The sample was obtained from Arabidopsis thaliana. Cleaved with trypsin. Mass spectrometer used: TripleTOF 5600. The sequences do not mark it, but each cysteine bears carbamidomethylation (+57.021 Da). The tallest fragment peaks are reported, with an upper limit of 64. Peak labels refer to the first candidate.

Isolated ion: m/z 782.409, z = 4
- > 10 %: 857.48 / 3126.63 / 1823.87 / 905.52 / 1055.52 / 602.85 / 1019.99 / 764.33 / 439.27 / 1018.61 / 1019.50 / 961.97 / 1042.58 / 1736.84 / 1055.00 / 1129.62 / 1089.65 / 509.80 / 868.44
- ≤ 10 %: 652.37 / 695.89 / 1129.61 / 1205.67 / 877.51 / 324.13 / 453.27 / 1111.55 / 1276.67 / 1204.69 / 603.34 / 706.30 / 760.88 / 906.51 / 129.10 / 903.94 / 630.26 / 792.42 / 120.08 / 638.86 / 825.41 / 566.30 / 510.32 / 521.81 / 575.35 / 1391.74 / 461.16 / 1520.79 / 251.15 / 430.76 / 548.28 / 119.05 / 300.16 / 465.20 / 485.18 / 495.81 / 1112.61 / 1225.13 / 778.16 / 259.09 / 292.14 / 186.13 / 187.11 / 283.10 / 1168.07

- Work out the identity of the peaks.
  575.35 -> y5; 857.48 -> y8; 1042.58 -> y10; 521.81 -> y10^2+; 1129.62 -> y11; 638.86 -> y12^2+; 1391.74 -> y13; 1520.79 -> y14; 760.88 -> y14^2+; 825.41 -> y15^2+; 1736.84 -> y16; 1823.87 -> y17; 961.97 -> y18^2+; 1019.50 -> y19^2+; 1055.00 -> y20^2+; 1111.55 -> y21^2+; 1168.07 -> y22^2+; 1225.13 -> y24^2+; 905.52 -> b9; 453.27 -> b9^2+; 1018.61 -> b10; 1089.65 -> b11; 602.85 -> b12^2+; 652.37 -> b13^2+; 695.89 -> b14^2+; 868.44 -> b17^2+; 1112.61 -> y11-NH3; 903.94 -> y17-NH3^2+; 548.28 -> b5-NH3; 778.16 -> p-NH3^4+; 251.15 -> int(HL); 324.13 -> int(DAH)

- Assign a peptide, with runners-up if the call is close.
  KLDAHLGGLLADVSSEEDFSGKPGQSTVLR
P(correct): 99%